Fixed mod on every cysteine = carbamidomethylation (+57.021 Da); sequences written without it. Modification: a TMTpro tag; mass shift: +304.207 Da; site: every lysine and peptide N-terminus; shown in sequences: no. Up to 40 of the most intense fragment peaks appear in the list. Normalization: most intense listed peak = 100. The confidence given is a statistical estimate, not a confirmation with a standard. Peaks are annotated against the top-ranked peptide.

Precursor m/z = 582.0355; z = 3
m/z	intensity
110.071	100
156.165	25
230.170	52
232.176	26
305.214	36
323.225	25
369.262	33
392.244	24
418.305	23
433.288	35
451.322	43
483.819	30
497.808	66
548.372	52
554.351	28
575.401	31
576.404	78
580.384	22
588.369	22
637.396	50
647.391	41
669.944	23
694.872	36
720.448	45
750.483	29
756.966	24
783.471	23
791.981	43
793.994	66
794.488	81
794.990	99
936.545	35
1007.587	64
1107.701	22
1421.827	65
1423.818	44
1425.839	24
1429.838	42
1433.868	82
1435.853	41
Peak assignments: 451.322 = y1 | 637.396 = y2 | 750.483 = y3 | 936.545 = y5 | 1007.587 = y6 | 369.262 = b1++ | 433.288 = b3++ | 497.808 = b4++ | 1107.701 = b5 | 554.351 = b5++ | 647.391 = b6++ | 305.214 = cleaved tag
Putative peptide: KAGEIWK
P(correct): 99%
Chemical formula: C63[13C]21H137N13[15N]6O19
Monoisotopic mass: 1743.0865 Da
Error: -1.0 ppm
Intensity explained: 28%
Protein match: FACT complex subunit SSRP1 (SSRP1, Q08945)
Protein positions: 580-586
Precursor neutral mass: 1743.085 Da

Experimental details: The analysed material came from Homo sapiens. Sample details: run type: fraction series; material: spinal cord tissue; extract: high-pH reversed-phase peptide fraction; fraction: 23. Protease for the digest: trypsin. Precursors were fragmented using HCD; instrument: Orbitrap Astral.